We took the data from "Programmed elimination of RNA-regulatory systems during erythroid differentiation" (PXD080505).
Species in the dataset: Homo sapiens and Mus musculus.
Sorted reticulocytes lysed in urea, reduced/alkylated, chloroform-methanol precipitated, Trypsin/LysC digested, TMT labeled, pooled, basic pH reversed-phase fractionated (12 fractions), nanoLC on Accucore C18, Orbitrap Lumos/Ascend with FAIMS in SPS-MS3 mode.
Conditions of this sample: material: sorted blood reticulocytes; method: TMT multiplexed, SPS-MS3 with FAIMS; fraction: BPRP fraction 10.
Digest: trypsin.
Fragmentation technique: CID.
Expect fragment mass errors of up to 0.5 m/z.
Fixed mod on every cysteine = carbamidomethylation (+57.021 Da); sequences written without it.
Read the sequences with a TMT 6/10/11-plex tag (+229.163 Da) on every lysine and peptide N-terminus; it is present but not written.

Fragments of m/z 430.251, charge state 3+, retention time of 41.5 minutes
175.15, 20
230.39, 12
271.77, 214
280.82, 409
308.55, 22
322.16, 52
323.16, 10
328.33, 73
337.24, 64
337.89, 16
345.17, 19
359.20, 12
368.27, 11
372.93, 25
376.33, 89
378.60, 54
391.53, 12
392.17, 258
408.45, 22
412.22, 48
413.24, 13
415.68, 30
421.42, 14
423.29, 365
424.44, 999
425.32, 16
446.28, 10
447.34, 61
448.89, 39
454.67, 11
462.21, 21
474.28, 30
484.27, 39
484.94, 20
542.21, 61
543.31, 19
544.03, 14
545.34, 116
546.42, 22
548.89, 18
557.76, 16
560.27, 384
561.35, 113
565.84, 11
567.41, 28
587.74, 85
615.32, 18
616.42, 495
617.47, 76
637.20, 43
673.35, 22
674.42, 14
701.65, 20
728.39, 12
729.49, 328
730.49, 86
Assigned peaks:
y1: 175.15
y2: 322.16
y3: 423.29
y4: 560.27
y4++: 280.82
y5: 673.35
y5++: 337.24
y6++: 372.93
y7++: 408.45
b2: 474.28
b3: 545.34
b4: 616.42
b5: 729.49
b7++: 484.27
y4-H2O++: 271.77
parent-H2O+++: 424.44
b3 13C: 546.42
y4 13C: 561.35
b4 13C: 617.47
b5 13C: 730.49
Peptide call: MLAAIHTFR [firm]
Molecular formula: C56[13C]4H98N15[15N]O13S
Monoisotopic mass: 1287.7325 Da
From protein: Intermediate conductance calcium-activated potassium channel protein 4 (Kcnn4, O89109)
Protein's organism: Mus musculus